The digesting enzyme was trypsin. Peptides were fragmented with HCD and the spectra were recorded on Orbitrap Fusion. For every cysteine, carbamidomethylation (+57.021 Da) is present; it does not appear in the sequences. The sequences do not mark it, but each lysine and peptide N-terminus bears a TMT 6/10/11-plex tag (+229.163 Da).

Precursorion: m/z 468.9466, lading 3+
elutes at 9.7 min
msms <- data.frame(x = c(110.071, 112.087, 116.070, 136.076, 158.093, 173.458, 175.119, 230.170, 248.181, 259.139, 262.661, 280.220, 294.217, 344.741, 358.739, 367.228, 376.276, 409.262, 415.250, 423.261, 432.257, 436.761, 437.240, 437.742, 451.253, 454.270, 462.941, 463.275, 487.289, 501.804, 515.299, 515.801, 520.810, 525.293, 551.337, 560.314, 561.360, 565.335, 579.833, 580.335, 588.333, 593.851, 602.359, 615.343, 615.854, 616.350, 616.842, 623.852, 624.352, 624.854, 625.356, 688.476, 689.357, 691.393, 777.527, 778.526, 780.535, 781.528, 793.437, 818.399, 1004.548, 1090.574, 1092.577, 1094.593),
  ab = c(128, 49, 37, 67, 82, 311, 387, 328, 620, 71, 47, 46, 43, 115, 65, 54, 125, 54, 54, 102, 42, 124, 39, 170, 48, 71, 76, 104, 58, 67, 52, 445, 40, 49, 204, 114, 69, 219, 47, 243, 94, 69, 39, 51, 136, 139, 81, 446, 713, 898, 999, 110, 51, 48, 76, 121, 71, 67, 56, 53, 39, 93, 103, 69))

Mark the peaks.
- y1, 175.12
- y4, 432.26
- y5, 560.31
- y6, 689.36
- y7, 818.40
- b1^2, 294.22
- b2^2, 358.74
- b3^2, 423.26
- b4^2, 487.29
- b5^2, 515.80
- b6^2, 565.34
- b7^2, 615.85
- y1-NH3, 158.09
- y2-NH3, 259.14
- a2, 688.48
- precursor-H2O^3, 462.94
- imm. R-NH3, 112.09
- whole tag, 230.17
- precursor-H2O^3 M+1, 463.28
- b7^2 M+1, 616.35

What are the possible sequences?
KEEQGVTR
Probability: 99%